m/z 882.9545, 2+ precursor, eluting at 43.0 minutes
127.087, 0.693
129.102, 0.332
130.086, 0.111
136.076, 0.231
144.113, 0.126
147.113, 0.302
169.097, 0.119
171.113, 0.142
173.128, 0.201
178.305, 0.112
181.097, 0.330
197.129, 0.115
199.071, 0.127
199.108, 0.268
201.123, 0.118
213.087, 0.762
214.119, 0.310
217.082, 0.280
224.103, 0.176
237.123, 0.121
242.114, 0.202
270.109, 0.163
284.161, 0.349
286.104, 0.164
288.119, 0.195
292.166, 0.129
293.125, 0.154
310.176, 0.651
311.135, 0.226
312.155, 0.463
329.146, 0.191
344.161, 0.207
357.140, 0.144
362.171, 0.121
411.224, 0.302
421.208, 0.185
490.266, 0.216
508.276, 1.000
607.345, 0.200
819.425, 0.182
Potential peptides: {"K(carb)SSEASITVPDVPTYK": "20%", "(carb)-KSSEASITVPDVPTYK": "10%", "other": "70%"}
These differ only in where the modification sits.
Measured neutral mass: 1763.894 Da
Fragment assignments (top candidate): 508.276 y(4), 310.176 y(2), 312.155 int. VPD, 129.102 y(1)-H2O, 147.113 y(1), 411.224 y(3), 136.076 imm(Y), 490.266 y(4)-H2O, 344.161 int. PTY-H2O, 242.114 b(2)-NH3, 607.345 y(5), 288.119 int. SEA, 329.146 b(3)-NH3, 819.425 y(7), 270.109 int. SEA-H2O, 292.166 y(2)-H2O, 144.113 a(1), 362.171 int. PTY, 130.086 y(1)-NH3

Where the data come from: The sample analysed here came from Scylla paramamosain. Protein cleavage by trypsin. Instrument = Orbitrap Fusion Lumos; fragmentation = HCD.